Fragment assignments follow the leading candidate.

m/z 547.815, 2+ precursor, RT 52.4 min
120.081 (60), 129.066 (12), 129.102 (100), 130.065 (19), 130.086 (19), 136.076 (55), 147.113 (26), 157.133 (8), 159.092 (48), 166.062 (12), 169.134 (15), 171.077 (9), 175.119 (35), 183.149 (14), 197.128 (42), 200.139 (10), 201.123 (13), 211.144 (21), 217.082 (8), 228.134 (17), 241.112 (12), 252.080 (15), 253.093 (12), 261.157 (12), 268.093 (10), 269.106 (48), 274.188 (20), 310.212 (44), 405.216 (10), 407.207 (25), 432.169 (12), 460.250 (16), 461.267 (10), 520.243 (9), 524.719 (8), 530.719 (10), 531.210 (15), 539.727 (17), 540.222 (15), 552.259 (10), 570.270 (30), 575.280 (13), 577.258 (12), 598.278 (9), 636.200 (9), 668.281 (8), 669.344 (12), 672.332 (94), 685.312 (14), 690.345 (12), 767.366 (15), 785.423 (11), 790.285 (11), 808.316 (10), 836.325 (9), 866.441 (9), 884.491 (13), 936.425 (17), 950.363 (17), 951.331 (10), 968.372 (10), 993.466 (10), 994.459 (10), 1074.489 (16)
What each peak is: y6 at 672.332 | b3 at 310.212 | y1 at 175.119 | b2 at 211.144 | y2 at 274.188 | y4 at 460.250 | a2 at 183.149 | y8 at 884.491 | y5 at 575.280 | y7 at 785.423
Best candidate: IPVIPN(+0.98)GEVR
Confidence: confident, 99%
Modifications: deamidation on N6
Chemical formula: C49H83N13O15
Monoisotopic mass: 1093.6132 Da
Cleavages seen: 7 of 9
From protein: Sushi domain-containing protein (A0A8C4NNZ1)
Precursor neutral mass: 1093.615 Da

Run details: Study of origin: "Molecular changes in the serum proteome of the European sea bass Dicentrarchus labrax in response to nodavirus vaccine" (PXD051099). The specimen is from Dicentrarchus labrax. The sample: material: blood serum. The protease here was trypsin. Run on Orbitrap Exploris 480.